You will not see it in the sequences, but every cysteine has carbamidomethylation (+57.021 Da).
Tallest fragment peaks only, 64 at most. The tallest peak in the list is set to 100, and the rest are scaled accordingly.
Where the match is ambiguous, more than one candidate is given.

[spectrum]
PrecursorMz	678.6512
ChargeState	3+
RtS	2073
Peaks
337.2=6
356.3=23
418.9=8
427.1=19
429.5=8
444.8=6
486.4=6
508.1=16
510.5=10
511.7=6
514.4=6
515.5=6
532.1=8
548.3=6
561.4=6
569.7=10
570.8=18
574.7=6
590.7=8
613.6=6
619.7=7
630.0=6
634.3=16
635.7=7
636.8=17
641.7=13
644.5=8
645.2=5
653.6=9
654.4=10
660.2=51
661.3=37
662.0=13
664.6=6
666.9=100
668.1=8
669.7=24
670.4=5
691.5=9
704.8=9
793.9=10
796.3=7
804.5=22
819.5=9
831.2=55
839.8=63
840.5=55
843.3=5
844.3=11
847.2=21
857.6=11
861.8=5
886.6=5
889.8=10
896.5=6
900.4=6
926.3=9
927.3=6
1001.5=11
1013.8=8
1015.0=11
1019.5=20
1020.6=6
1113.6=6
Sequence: (fo)-NNVANINCSPSGTCGITVK
ID confidence: uncertain
Precursor neutral mass: 2032.932 Da
Assigned peaks: 839.8 (y16²⁺), 356.3 (b3), 804.5 (y15²⁺), 1019.5 (y10), 427.1 (b4), 634.3 (y12²⁺), 508.1 (b9²⁺), 844.3 (b16²⁺), 654.4 (b6), 510.5 (y10²⁺), 889.8 (y17²⁺), 619.7 (b12-H2O²⁺), 1020.6 (y10 13C)

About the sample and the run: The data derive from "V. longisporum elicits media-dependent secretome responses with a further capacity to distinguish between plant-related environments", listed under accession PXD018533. The sample material stems from Verticillium longisporum. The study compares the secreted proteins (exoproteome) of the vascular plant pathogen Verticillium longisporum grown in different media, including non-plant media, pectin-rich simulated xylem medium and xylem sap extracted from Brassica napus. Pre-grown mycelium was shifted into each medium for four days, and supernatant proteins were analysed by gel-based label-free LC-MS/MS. Experimental condition: strain: Vl43; material: culture supernatant (exoproteome); medium: simulated xylem medium; time: 4 days in test medium after 4 days pre-culture. Enzyme used for proteolysis: trypsin. Data were collected with CID fragmentation on LTQ Orbitrap Velos. Low-resolution MS/MS; allow 0.5 m/z on fragment masses.